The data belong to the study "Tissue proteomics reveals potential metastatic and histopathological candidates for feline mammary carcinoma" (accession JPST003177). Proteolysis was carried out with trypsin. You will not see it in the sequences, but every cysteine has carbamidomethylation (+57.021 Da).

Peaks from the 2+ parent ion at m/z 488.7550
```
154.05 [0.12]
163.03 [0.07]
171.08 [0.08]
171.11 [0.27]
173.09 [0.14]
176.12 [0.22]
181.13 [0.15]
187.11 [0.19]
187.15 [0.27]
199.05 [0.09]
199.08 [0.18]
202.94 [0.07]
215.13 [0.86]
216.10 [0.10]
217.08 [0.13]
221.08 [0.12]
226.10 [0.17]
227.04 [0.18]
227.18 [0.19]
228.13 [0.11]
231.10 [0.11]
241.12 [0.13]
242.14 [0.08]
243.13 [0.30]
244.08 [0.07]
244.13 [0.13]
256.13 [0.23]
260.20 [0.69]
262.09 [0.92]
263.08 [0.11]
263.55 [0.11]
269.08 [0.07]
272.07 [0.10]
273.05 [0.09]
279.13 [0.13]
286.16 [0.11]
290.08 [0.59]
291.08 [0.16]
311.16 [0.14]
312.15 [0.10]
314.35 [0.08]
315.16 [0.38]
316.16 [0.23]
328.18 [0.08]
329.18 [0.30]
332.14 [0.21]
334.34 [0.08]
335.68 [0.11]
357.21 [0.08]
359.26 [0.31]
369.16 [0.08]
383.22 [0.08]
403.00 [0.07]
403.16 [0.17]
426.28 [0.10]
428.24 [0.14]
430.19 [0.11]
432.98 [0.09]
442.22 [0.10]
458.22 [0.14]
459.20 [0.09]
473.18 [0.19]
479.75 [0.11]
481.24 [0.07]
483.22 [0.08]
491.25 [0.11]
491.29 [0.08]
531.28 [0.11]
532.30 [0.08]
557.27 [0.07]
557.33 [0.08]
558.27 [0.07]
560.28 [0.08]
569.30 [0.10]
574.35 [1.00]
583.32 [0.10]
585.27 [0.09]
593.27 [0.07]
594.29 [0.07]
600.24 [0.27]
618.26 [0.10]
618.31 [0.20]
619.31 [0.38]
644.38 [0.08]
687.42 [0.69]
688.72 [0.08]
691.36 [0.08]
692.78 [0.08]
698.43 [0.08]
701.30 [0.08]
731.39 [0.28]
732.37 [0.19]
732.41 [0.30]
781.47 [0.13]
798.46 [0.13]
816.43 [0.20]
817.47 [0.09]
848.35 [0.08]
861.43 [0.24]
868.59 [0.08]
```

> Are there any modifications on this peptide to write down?
No, none to report.

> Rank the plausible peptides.
CELSQVLK
Confidence: 95%

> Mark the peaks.
y2 (260.20), a2 (262.09), b2-H2O (272.07), b2 (290.08), int. ELSQ (458.22), y5-NH3 (557.33), b5-H2O (600.24), b5 (618.26)

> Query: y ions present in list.
y2.

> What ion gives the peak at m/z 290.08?
m/z 290.08 is due to b2, that is, the first 2 residues (CE), charge 1+.

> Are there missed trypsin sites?
No.

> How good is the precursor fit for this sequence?
m/z (calc) = 488.7602; error = -10.7 ppm.